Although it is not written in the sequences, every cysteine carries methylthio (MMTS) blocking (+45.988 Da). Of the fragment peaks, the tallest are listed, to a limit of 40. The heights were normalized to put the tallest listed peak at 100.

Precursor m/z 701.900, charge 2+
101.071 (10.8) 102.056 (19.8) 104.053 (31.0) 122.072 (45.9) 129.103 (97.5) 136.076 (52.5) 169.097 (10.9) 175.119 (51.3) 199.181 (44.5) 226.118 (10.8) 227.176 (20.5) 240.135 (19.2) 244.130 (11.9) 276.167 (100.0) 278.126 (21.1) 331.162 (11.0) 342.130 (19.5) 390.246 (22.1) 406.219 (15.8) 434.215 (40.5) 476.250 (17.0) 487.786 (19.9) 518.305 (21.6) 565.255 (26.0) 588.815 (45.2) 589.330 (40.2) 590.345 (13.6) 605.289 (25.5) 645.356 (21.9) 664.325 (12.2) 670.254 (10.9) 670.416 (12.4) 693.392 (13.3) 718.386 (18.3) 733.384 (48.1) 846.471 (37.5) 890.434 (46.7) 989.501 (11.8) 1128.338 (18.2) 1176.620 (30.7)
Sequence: LLSDKLKEAETR
Confidence in the match: high, 99%
Backbone bonds with an ion: 9 of 11 | Source protein: Tropomyosin alpha-4 chain (Tpm4, Q6IRU2) | Residues: 191-202 | Organism: Mus musculus | Stretches of unproven order: S3-D4, A9-E10
Fragment assignments:
102.056	E immonium
175.119	y1+
199.181	a2+
227.176	b2+
244.130	internal DK
276.167	y2+
331.162	internal SDK
476.250	y4+
487.786	y8++
588.815	y10++
605.289	y5+
645.356	y11++
670.416	b6+
693.392	prec-NH3++
733.384	y6+
846.471	y7+
1176.620	y10+

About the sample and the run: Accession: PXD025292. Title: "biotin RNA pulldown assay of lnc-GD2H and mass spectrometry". The specimen is from Mus musculus. Recorded for this sample: strain: C2C12; material: myoblast cell protein extract; treatment: biotinylated lnc-GD2H RNA pulldown; extract: streptavidin RNA pulldown, excised gel band. The proteins had been digested by trypsin. Instrument: Q Exactive.